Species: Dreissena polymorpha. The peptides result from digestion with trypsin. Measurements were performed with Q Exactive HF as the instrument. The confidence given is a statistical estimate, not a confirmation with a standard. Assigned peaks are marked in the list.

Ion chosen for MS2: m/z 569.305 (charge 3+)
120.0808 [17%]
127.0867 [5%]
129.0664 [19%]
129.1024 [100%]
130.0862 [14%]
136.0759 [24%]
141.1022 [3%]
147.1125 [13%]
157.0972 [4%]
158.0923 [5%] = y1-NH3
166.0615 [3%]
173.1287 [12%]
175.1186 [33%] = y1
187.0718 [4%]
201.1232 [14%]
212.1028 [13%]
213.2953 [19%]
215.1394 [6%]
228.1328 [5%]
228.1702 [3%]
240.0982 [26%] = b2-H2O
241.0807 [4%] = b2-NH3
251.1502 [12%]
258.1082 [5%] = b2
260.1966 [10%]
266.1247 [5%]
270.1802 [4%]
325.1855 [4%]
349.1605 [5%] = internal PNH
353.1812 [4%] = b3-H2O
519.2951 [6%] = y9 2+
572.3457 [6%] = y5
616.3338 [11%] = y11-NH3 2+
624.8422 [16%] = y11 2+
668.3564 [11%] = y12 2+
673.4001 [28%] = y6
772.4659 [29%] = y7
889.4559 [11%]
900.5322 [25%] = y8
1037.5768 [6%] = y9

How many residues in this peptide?
15 amino acid residues.

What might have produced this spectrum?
{"EQLSPNHQVTGNILR": 0.99}

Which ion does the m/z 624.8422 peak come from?
Identity of m/z 624.8422: y11 2+ - the last 11 residues (PNHQVTGNILR), charge 2+.